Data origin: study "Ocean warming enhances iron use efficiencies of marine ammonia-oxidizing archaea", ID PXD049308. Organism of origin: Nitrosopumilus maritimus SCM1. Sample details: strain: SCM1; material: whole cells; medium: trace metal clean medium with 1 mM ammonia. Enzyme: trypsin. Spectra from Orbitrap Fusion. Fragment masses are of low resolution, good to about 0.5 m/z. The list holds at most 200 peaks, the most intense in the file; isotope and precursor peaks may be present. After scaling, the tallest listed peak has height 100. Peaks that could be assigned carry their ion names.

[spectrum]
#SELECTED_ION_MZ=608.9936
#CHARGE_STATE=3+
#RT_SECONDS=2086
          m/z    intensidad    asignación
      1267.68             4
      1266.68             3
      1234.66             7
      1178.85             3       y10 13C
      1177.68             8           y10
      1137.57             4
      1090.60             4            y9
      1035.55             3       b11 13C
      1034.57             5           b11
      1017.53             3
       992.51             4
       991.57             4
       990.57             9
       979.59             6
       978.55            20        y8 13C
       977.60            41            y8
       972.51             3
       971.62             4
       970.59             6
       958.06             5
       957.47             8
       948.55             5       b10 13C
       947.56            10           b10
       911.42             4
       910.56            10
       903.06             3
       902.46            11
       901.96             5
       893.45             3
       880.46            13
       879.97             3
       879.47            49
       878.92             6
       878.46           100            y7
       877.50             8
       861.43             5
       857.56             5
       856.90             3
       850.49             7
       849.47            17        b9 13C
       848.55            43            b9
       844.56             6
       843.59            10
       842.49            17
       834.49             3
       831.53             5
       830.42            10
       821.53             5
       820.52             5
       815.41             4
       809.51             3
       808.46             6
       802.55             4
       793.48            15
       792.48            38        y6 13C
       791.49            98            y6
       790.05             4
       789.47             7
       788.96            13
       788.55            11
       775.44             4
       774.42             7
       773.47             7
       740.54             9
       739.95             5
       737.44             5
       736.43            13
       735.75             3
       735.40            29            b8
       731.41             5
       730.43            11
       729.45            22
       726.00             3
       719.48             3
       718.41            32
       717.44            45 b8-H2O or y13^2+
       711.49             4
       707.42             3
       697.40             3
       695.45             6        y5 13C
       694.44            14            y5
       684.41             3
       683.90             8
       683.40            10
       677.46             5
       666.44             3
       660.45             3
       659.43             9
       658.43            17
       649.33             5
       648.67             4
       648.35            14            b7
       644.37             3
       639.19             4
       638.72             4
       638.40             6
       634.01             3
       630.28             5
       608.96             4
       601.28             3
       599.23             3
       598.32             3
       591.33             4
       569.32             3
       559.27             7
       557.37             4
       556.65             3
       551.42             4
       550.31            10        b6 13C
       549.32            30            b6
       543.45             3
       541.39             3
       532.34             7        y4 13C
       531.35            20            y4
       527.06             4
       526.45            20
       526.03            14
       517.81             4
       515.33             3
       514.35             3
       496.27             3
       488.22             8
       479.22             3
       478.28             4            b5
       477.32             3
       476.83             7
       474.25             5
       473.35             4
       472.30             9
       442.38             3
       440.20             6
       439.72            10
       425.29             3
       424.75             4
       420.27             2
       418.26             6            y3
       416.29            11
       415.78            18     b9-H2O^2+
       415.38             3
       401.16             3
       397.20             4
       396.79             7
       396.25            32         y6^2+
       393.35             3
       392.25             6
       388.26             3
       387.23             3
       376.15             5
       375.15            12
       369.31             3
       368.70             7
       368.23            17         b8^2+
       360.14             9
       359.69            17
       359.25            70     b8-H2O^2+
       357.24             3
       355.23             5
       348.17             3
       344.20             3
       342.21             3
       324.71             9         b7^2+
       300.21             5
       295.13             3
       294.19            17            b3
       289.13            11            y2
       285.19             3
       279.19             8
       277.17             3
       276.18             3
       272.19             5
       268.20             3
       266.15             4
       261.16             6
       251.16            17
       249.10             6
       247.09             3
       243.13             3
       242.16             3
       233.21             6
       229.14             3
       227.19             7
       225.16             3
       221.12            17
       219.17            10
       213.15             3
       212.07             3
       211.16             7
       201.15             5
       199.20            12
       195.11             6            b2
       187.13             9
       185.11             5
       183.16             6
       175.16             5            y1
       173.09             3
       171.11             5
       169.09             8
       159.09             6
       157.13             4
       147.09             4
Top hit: HGVPSAVSLVSPYLENR
Probability correct: 99%
Other contenders: none in contention
Modifications: none; Molecular formula: C81H129N23O25; Precursor mass error: +3.3 ppm; Share of listed intensity explained: 43%; Cleavages seen: 14 of 16; From protein: Adenylyl-sulfate kinase (Nmar_0023, A9A514); Taxon: Nitrosopumilus maritimus; Neutral mass: 1823.959 Da; Order not fixed by the main ion series: H1-G2, P4-S5